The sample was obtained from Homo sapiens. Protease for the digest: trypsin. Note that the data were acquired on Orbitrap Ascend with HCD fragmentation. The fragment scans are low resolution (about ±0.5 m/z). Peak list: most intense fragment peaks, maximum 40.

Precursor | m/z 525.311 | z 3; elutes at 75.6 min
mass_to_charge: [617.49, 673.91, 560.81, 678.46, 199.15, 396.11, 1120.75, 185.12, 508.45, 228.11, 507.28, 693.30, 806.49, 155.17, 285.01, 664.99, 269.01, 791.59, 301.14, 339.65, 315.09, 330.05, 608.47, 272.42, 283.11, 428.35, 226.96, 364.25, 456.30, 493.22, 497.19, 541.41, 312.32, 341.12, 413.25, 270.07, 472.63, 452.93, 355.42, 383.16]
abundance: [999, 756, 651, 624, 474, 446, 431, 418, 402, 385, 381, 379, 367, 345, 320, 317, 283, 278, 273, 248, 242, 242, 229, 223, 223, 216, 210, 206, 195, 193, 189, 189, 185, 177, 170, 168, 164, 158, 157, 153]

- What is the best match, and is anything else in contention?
  AGVLLSEILHLLC(cam)K(+8) (0.99)

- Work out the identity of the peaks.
  617.49 y10++, 673.91 y11++, 560.81 y9++, 678.46 y5, 1120.75 y9, 508.45 b10-H2O++ or y8-H2O++, 228.11 b3, 155.17 y1, 791.59 y6, 315.09 y2, 608.47 y10-H2O++, 428.35 y3, 541.41 y4 or b6, 341.12 b4, 452.93 y7++

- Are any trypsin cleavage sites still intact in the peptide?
  No missed sites.

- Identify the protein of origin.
  Eukaryotic translation initiation factor 4 gamma 3 (EIF4G3, O43432), residues 1352 to 1365.

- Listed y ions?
  y1, y2, y3, y5, y6, y7, y9, y10 and y11.